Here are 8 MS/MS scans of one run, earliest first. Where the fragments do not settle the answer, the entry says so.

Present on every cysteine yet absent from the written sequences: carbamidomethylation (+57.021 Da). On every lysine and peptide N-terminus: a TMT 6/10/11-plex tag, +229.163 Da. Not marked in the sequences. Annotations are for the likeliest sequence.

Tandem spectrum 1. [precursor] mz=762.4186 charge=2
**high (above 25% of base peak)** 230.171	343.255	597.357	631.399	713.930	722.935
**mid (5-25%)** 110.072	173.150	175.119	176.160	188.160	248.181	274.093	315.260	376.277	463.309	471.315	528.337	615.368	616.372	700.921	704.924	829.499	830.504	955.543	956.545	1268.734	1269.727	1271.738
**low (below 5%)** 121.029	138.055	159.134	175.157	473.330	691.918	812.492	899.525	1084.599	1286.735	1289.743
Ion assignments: y(1) at 376.28, y(2) at 463.31, y(4) at 631.40, y(6) at 829.50, b(1) at 343.26, b(2) at 471.32, b(3) at 528.34, y(8)-H3PO4 at 955.54, b(4)-H3PO4 at 597.36, a(1) at 315.26, tag ion at 230.17, y(8)-H3PO4 iso1 at 956.55
First choice: IQGS[Phospho]PTPASK
ID confidence: fairly confident
Not ruled out: IQGSPT[Phospho]PASK (doubtful)
Too few site-determining ions to place the modification firmly.
Modifications: phosphorylation on S4; Bond coverage: 7 of 9; Species: Mus musculus

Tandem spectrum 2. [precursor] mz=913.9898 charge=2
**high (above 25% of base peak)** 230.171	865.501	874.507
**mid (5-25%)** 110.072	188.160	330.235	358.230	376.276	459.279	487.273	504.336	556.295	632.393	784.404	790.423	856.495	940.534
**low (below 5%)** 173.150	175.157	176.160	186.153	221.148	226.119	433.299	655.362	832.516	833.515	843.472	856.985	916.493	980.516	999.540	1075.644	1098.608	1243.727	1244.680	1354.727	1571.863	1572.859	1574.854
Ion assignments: y(1) at 376.28, y(2) at 504.34, y(3) at 632.39, y(5) at 832.52, b(1) at 358.23, b(2) at 487.27, b(3)-H3PO4 at 556.30, b(4)-H3PO4 at 655.36, b(5)-H3PO4 at 784.40, a(1) at 330.24, a(2) at 459.28, tag ion at 230.17, y(5) iso1 at 833.52
First choice: QES[Phospho]VELTVQQK
ID confidence: confident
Modifications: phosphorylation on S3; Bond coverage: 6 of 10; Species: Mus musculus

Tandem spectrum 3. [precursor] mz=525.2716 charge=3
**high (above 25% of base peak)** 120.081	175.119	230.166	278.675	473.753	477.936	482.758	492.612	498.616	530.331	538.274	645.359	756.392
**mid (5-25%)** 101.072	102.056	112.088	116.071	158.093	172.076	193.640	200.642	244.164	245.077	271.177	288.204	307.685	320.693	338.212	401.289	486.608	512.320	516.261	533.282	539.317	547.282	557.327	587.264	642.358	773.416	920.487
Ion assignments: y(1) at 175.12, y(2) at 288.20, y(3) at 401.29, y(4) at 530.33, y(5) at 645.36, y(6) at 773.42, y(7) at 920.49, b(1)(2+) at 193.64, b(2)(2+) at 244.16, b(7)(2+) at 587.26, y(1)-NH3 at 158.09, y(2)-NH3 at 271.18, y(4)-H2O at 512.32, y(6)-NH3 at 756.39, b(3)-H3PO4(2+) at 278.68, b(6)-H3PO4(2+) at 473.75, b(7)-H3PO4(2+) at 538.27, prec-H3PO4(3+) at 492.61, internal-DE at 245.08, imm(Q) at 101.07, imm(E) at 102.06, imm(R-NH3) at 112.09, imm(F) at 120.08
First choice: RTS[Phospho]FQDELIR
ID confidence: fairly confident
Not ruled out: RT[Phospho]SFQDELIR (doubtful)
Too few site-determining ions to place the modification firmly.
Modifications: phosphorylation on S3; Bond coverage: 9 of 9; Species: Mus musculus

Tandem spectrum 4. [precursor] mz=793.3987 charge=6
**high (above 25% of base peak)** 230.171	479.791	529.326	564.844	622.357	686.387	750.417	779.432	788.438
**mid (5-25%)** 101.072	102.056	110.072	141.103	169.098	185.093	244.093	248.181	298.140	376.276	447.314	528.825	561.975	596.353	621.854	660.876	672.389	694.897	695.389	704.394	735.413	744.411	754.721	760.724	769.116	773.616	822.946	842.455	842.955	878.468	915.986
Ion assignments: y(1) at 376.28, y(2) at 447.31, y(6)(2+) at 596.35, y(7)(2+) at 660.88, y(8)(2+) at 704.39, y(10)(2+) at 788.44, b(5)(2+) at 479.79, b(6)(2+) at 529.33, b(7)(2+) at 564.84, b(8)(2+) at 622.36, b(9)(2+) at 686.39, b(10)(2+) at 750.42, b(13)(2+) at 915.99, y(8)-H2O(2+) at 695.39, y(10)-H2O(2+) at 779.43, y(11)-H3PO4(2+) at 822.95, b(12)-H2O(2+) at 842.46, b(12)-NH3(2+) at 842.96, internal-PA-CO at 141.10, internal-PA at 169.10, internal-DQ at 244.09, internal-PAE at 298.14, internal-KQAD at 672.39, imm(Q) at 101.07, imm(E) at 102.06, tag ion at 230.17
First choice: GKQADVADQQTTELPAENGETENQS[Phospho]PASEEEKEAK
ID confidence: leaning
Not ruled out: GKQADVADQQTTELPAENGETENQSPAS[Phospho]EEEKEAK (doubtful)
Too few site-determining ions to place the modification firmly.
Species: Mus musculus

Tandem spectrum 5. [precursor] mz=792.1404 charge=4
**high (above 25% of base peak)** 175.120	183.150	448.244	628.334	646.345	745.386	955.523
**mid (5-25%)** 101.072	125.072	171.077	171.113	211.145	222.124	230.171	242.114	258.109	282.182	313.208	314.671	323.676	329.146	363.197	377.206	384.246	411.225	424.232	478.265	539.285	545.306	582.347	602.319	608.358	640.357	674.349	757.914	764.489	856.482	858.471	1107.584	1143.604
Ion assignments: y(1) at 175.12, y(5) at 674.35, y(6) at 745.39, y(7) at 858.47, y(8) at 955.52, y(8)(2+) at 478.27, y(10) at 1143.60, b(1) at 377.21, b(2) at 448.24, b(4) at 646.35, b(6) at 856.48, b(2)-CH4SO at 384.25, b(4)-CH4SO at 582.35, b(4)-H2O at 628.33, b(10)-H3PO4(2+) at 640.36, internal-PI-CO at 183.15, internal-PI at 211.15, internal-EQ at 258.11, internal-PIA at 282.18, internal-AEQ at 329.15, internal-PIAE at 411.23, internal-PIAEQ at 539.29, imm(Q) at 101.07, tag ion at 230.17
First choice: M[Oxidation]APTPIPTRS[Phospho]PSDSSTASTPIAEQIER
ID confidence: leaning
Not ruled out: M[Oxidation]APTPIPT[Phospho]RSPSDSSTASTPIAEQIER (doubtful)
Too few site-determining ions to place the modification firmly.

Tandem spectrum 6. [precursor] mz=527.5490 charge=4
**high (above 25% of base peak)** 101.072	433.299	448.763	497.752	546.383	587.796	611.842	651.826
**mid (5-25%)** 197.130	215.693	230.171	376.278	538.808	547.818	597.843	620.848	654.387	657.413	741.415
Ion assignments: y(1) at 376.28, y(2) at 433.30, y(3) at 546.38, b(6)(2+) at 497.75, y(4)-NH3 at 657.41, b(6)-H3PO4(2+) at 448.76, b(8)-H3PO4(2+) at 547.82, b(8)-H2O(2+) at 587.80, b(9)-H3PO4(2+) at 611.84, b(9)-H2O(2+) at 651.83, imm(Q) at 101.07, tag ion at 230.17
First choice: DVINRS[Phospho]PTQLQLGK
ID confidence: fairly confident
Modifications: phosphorylation on S6; Bond coverage: 4 of 13; Species: Mus musculus

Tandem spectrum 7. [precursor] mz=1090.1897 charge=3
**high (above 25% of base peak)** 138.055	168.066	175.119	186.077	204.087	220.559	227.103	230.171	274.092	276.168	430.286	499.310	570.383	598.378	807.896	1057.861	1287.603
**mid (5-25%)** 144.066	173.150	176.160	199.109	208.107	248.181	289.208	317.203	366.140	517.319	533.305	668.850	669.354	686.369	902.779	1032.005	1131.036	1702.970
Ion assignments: y(1) at 175.12, y(2) at 276.17, y(9)(2+) at 668.85, y(11)(2+) at 807.90, b(1) at 317.20, b(2) at 430.29, b(3)-H3PO4 at 499.31, b(4)-H3PO4 at 598.38, a(1) at 289.21, tag ion at 230.17, y(9)(2+) iso1 at 669.35
First choice: SLS[Phospho]VPTDSGVTSVDYDEEQKTSETR
ID confidence: tentative
Not ruled out: SLSVPTDS[Phospho]GVTSVDYDEEQKTSETR (doubtful); SLSVPT[Phospho]DSGVTSVDYDEEQKTSETR (doubtful)
Too few site-determining ions to place the modification firmly.
Species: Mus musculus

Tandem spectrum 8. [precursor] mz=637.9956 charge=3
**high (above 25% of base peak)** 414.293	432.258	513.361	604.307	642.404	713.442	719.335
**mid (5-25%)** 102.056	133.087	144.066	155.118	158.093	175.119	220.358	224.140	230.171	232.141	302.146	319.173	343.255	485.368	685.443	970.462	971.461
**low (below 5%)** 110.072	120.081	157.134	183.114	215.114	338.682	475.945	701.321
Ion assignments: y(1) at 175.12, y(2) at 232.14, y(3) at 319.17, y(4) at 432.26, y(6) at 604.31, y(7) at 719.34, b(1) at 343.26, b(2) at 414.29, b(3) at 513.36, b(4) at 642.40, b(5) at 713.44, y(1)-NH3 at 158.09, y(2)-NH3 at 215.11, y(3)-NH3 at 302.15, y(7)-H2O at 701.32, a(3) at 485.37, a(5) at 685.44, imm(E) at 102.06, tag ion at 230.17
First choice: LAVEALS[Phospho]SLDGDLSGR
ID confidence: leaning
Not ruled out: LAVEALSS[Phospho]LDGDLSGR (doubtful)
Too few site-determining ions to place the modification firmly.
Species: Mus musculus

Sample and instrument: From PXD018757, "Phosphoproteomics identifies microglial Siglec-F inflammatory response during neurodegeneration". Sample organism: Mus musculus. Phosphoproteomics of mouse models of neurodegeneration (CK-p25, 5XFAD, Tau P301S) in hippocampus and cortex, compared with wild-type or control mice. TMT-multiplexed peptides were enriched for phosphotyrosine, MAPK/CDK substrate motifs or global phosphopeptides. Conditions of this sample: method: TMT labelled, phosphopeptide enrichment, LC-MS/MS. Digestion: trypsin. The experiment used HCD for fragmentation.